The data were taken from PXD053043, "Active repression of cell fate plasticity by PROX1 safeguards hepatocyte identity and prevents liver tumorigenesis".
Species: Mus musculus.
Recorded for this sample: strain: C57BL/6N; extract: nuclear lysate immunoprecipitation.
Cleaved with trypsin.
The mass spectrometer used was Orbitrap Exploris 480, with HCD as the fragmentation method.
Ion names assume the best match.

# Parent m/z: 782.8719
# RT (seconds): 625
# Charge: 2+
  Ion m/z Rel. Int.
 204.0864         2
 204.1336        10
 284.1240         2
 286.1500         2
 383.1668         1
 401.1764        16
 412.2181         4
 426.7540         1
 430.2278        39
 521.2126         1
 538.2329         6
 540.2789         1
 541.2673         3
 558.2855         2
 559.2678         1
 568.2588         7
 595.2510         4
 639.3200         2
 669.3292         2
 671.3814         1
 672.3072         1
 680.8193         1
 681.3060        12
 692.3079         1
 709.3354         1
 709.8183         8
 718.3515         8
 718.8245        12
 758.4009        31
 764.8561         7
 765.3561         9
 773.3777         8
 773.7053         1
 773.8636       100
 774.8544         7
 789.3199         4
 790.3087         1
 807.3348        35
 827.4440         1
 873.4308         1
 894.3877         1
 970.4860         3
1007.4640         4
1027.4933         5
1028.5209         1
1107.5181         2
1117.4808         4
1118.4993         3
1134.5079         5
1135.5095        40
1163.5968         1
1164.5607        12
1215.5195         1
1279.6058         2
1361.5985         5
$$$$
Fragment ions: precursor-18^2+ at 773.8636, b10 at 1135.5095, y4 at 430.2278, b7 at 807.3348, y7 at 758.4009, b3 at 401.1764, y11 at 1164.5607, b12^2+ at 681.3060, y2 at 204.1336, y13^2+ at 718.3515, b13^2+ at 709.8183, b10^2+ at 568.2588, b4 at 538.2329, b12 at 1361.5985, y10 at 1027.4933, b7-18 at 789.3199, b5 at 595.2510, y4-18 at 412.2181, b9 at 1007.4640, y9 at 970.4860, y5-17 at 541.2673, y5 at 558.2855, internal PEG at 284.1240, a10 at 1107.5181, b2 at 286.1500, b3-18 at 383.1668, y8 at 873.4308, y13-18^2+ at 709.3354, b12-18^2+ at 672.3072, b11-17 at 1215.5195, b4-17 at 521.2126, b6 at 692.3079, y5-18 at 540.2789, b7-17 at 790.3087
Call: ERDHGPN[Deamidated]SLQPEGK
Confidence: 99%
Mods: deamidation on N7; Chemical formula: C64H101N21O25; Error: +1.0 ppm; Matched intensity: 84%; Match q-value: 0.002; Protein: Prospero homeobox protein 1 (Prox1, P48437); Protein's organism: Mus musculus; Measured neutral mass: 1563.729 Da; Order not shown by the fragments: S8-L9, P11-E12